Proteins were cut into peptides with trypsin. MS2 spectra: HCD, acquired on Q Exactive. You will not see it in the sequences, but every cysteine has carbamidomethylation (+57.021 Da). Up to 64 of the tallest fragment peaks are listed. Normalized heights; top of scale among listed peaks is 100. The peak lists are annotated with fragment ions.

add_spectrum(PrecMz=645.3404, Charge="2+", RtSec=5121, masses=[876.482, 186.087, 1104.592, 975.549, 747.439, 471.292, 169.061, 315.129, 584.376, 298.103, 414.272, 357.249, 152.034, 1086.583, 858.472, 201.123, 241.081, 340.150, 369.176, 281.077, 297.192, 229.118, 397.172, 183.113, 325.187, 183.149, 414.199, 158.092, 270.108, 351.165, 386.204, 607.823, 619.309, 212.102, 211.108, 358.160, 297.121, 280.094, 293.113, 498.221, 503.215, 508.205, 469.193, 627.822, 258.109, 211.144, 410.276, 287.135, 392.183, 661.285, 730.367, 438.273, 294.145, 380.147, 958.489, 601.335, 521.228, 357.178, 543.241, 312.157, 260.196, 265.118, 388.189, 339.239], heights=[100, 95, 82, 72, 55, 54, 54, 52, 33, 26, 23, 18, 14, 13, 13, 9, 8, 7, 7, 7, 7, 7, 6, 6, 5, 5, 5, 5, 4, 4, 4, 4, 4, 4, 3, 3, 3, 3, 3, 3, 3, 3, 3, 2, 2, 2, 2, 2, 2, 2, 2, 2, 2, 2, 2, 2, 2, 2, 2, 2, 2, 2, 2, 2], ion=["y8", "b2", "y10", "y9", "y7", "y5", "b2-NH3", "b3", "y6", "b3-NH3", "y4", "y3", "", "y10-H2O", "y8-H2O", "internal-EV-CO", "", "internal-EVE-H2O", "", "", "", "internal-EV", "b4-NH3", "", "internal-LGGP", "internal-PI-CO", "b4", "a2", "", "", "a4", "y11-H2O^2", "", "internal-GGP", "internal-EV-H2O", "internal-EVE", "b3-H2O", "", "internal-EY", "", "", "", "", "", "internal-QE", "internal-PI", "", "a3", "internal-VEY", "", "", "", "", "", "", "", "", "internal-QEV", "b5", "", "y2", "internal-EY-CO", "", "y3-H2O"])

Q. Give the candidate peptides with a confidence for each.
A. GQEVEYLGGPIK [0.99]

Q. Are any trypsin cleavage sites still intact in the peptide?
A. No missed cleavages.

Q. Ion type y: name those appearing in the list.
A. y2, y3, y4, y5, y6, y7, y8, y9 and y10.

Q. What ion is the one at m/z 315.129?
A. The ion at m/z 315.129 is b3, corresponding to the first 3 residues (GQE), charge 1+.

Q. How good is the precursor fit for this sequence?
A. A theoretical m/z of 645.3404 puts the error at -0.1 ppm.